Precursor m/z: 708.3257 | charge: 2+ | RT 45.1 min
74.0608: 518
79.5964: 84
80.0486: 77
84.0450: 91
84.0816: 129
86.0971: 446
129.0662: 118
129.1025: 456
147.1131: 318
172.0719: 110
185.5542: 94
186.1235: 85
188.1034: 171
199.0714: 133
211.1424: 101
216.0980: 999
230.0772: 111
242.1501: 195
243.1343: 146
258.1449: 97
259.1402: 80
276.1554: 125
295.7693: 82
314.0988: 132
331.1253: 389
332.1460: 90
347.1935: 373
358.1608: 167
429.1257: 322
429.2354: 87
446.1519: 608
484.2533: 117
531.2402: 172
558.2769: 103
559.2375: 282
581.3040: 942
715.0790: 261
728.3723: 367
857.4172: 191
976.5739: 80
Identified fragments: [(147.1131, "y1"), (276.1554, "y2"), (347.1935, "y3"), (484.2533, "y4"), (581.3040, "y5"), (728.3723, "y6"), (857.4172, "y7"), (216.0980, "b2"), (331.1253, "b3"), (446.1519, "b4"), (559.2375, "b5"), (129.1025, "y1-H2O"), (258.1449, "y2-H2O"), (199.0714, "b2-NH3"), (314.0988, "b3-NH3"), (429.1257, "b4-NH3"), (74.0608, "a1"), (188.1034, "a2"), (531.2402, "a5"), (230.0772, "internal-ND"), (243.1343, "internal-IE"), (358.1608, "internal-DIE"), (84.0450, "imm(E-H2O)"), (84.0816, "imm(K-NH3)"), (86.0971, "imm(L/I)")]
Matches:
1) TNDDIEFPHAEK | secure
Modified residues: none | Intensity explained: 83% | Bond coverage: 10 of 11 | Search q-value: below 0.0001 | Taxon: Cryptococcus neoformans

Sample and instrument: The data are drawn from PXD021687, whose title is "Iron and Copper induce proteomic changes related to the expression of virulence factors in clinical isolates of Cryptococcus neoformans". The sample was prepared from Cryptococcus neoformans VNI. The study asks how combined iron and copper exposure changes the cytoplasmic proteome of two clinical isolates of Cryptococcus neoformans var. grubii VNI with high and low pathogenicity. Each isolate was grown in minimal medium with or without 50 µM iron plus 500 µM copper, in four biological replicates, and the conditions were compared by label-free quantitative proteomics. Sample conditions: strain: clinical isolate 2807 (VNI); material: cytoplasmic protein extract of yeast cells; medium: minimal medium. Proteins were proteolysed with trypsin. Data were collected on Q Exactive HF.